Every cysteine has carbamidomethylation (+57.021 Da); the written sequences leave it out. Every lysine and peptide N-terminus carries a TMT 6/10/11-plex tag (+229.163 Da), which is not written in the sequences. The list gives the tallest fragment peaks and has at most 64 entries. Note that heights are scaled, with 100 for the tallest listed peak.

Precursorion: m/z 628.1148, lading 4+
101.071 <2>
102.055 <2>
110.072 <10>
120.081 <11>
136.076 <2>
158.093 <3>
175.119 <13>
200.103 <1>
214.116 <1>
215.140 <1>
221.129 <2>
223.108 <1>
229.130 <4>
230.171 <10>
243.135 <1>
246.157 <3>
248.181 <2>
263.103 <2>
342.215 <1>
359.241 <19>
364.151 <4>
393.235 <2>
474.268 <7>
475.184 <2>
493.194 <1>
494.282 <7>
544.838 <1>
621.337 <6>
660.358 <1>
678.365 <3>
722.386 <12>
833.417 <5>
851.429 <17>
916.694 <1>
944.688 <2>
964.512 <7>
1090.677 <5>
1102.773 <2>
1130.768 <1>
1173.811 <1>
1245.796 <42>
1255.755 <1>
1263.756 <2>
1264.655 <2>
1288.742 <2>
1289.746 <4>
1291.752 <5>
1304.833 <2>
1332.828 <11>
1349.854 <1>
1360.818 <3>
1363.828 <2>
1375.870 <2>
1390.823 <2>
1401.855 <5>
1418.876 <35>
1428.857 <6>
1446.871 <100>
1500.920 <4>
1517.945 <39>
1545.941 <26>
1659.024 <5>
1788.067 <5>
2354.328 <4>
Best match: KKWDSNVIETFDIAR
Estimated probability: 99%
Modifications: only the fixed ones
Theoretical neutral mass: 2508.4309 Da
Precursor error: -0.3 ppm
Bonds covered: 13 of 14
From protein: START domain-containing protein 10 (STARD10, Q9Y365)
Position in protein: 93-107
Observed mass: 2508.430 Da
Residues whose order the peaks leave open: K1-K2
Ions assigned: E immonium = 102.055 | F immonium = 120.081 | y1-NH3 = 158.093 | y1 = 175.119 | IE-CO internal = 215.140 | y2-NH3 = 229.130 | whole tag = 230.171 | IE internal = 243.135 | y2 = 246.157 | FD internal = 263.103 | y3-NH3 = 342.215 | y3 = 359.241 | TFD internal = 364.151 | y4 = 474.268 | ETFD internal = 493.194 | y5 = 621.337 | y6 = 722.386 | y7-H2O = 833.417 | y7 = 851.429 | a2 = 916.694 | b2 = 944.688 | y8 = 964.512 | a3 = 1102.773 | b3 = 1130.768 | b4 = 1245.796 | y11 = 1264.655 | a5 = 1304.833 | b5 = 1332.828 | a6 = 1418.876 | b6-H2O = 1428.857 | b6 = 1446.871 | a7 = 1517.945 | b7 = 1545.941 | b8 = 1659.024 | b9 = 1788.067

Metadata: The origin of the sample is Homo sapiens. The enzyme used for digestion was trypsin. The instrument used was Q Exactive HF-X. Peaks come from MaxQuant's processed lists, in which most multiply charged fragments are given as 1+.